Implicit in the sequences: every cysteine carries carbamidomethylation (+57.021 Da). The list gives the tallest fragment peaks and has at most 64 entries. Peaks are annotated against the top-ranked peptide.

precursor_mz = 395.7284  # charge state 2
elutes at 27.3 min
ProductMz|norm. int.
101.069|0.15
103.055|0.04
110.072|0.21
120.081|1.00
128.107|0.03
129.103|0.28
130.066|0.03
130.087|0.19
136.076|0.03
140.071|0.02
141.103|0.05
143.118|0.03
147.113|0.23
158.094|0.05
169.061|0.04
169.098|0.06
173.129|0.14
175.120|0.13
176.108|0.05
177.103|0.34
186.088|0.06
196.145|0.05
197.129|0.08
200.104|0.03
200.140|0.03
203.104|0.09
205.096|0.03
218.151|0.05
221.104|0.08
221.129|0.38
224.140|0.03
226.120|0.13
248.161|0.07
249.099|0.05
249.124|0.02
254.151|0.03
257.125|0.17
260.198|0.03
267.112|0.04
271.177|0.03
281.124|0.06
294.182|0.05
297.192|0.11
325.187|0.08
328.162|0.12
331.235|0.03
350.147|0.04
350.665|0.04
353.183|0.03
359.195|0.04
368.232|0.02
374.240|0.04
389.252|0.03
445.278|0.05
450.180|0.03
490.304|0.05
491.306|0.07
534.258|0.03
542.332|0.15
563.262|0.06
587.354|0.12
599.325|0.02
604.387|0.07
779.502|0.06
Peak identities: 120.081 = imm(F); 129.103 = y1-H2O; 130.087 = y1-NH3; 147.113 = y1; 200.140 = y2-H2O; 218.151 = y2; 221.129 = a2; 226.120 = int. PAG; 249.124 = b2; 325.187 = int. PAGV; 374.240 = y4; 445.278 = y5; 542.332 = y6
Candidate sequences:
* TFPAGVAK (prob. 99%)
Mass error: +4.7 ppm | Intensity explained: 45% | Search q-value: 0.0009 | Observed mass: 789.442 Da | Order taken from the database: T1-F2, G5-V6

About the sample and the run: The sample: material: cell pellet. Digestion: trypsin. The experiment used Q Exactive as its mass spectrometer.